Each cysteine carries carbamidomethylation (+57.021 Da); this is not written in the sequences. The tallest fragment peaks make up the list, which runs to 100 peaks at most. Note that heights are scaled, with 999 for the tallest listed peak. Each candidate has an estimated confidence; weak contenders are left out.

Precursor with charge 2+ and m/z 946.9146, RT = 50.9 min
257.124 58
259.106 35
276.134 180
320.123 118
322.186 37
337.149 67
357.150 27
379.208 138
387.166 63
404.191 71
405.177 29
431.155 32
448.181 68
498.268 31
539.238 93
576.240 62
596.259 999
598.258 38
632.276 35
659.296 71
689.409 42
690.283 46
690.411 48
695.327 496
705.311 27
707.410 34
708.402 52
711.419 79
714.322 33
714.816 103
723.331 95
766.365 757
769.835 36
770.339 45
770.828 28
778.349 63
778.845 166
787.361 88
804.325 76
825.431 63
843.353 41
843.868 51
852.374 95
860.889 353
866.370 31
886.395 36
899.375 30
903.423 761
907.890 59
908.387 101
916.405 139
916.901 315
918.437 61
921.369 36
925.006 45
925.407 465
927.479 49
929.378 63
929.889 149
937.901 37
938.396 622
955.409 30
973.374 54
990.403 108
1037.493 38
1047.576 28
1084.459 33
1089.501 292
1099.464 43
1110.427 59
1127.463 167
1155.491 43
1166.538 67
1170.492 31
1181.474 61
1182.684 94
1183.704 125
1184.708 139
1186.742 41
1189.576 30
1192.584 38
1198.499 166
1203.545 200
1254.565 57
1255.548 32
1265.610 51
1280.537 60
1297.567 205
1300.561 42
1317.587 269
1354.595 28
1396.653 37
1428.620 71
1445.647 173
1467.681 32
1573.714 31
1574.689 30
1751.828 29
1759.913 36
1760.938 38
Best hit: [+43.0058]-EFQQNNWHAVGCGFR
Estimated probability: 99%
Lower-ranked matches: none close
Elemental formula: C82H113N27O24S
Theoretical neutral mass: 1891.8172 Da
Cleavages seen: 13 of 14
Protein match: Methionine adenosyltransferase 2 subunit beta (MAT2B, Q9NZL9)
Taxon: Homo sapiens
Stretches of unproven order: F14-R15
Peaks accounted for:
mz,ion
322.186,y2
379.208,y3
539.238,y4
596.259,y5
695.327,y6
766.365,y7
903.423,y8
1089.501,y9
1203.545,y10
1317.587,y11
659.296,y11++
1445.647,y12
723.331,y12++
1573.714,y13
787.361,y13++
860.889,y14++
320.123,b2
448.181,b3
576.240,b4
690.283,b5
804.325,b6
990.403,b7
1127.463,b8
1198.499,b9
1297.567,b10
1354.595,b11
886.395,y8-NH3
1300.561,y11-NH3
1428.620,y12-NH3
714.816,y12-NH3++
778.845,y13-NH3++
852.374,y14-NH3++
431.155,b3-NH3
973.374,b7-NH3
1110.427,b8-NH3
1181.474,b9-NH3
1280.537,b10-NH3
1099.464,a8
937.901,precursor-H2O++
938.396,precursor-NH3++
257.124,QQ internal
276.134,FQ internal
357.150,QNN internal
404.191,FQQ internal

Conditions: Source organism: Homo sapiens. Sample conditions: strain: BT-474; material: cultured breast cancer cells; extract: full proteome, hydrophilic strong anion exchange fractionation; fraction: 8. Proteins were cut into peptides with trypsin. MS/MS fragmentation: HCD.